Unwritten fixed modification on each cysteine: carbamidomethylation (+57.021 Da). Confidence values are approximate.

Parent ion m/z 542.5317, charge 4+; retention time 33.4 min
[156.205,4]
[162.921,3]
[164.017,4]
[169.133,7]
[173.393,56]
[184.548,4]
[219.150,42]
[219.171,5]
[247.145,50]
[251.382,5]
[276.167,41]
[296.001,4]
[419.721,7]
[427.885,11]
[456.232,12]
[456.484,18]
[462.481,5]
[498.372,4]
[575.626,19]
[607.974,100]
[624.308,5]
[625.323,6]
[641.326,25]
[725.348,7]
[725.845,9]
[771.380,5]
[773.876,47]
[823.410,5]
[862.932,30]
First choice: VFVPPSGHVAGVWARTDDTR
Certainty: high, 85%
Runners-up: none of these - very low, 15%
Mods: none
Formula: C97H147N29O28
Theoretical neutral mass: 2166.0970 Da
Explained intensity: 59%
Backbone bonds with an ion: 5 of 19
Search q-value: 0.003
Source protein: Phage tail sheath protein (FEAC_28460, A0A0D8FR14)
Residues: 335-354
Species: Ferrimicrobium acidiphilum
Precursor neutral mass: 2166.098 Da
Explained peaks:
219.150  a2
247.145  b2
276.167  y2
456.232  y17^4
456.484  y17^4 13C
575.626  y16^3
607.974  y17^3
624.308  y11^2
862.932  y16^2

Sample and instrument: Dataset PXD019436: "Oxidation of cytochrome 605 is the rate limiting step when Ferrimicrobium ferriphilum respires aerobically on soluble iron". This sample is of Ferrimicrobium acidiphilum DSM 19497 origin. Experimental condition: run type: fraction series; strain: DSM 19497; material: cells; fraction: basic reverse phase fraction 02. Protein digestion was performed with trypsin. Precursors were fragmented using HCD; instrument: Orbitrap Fusion.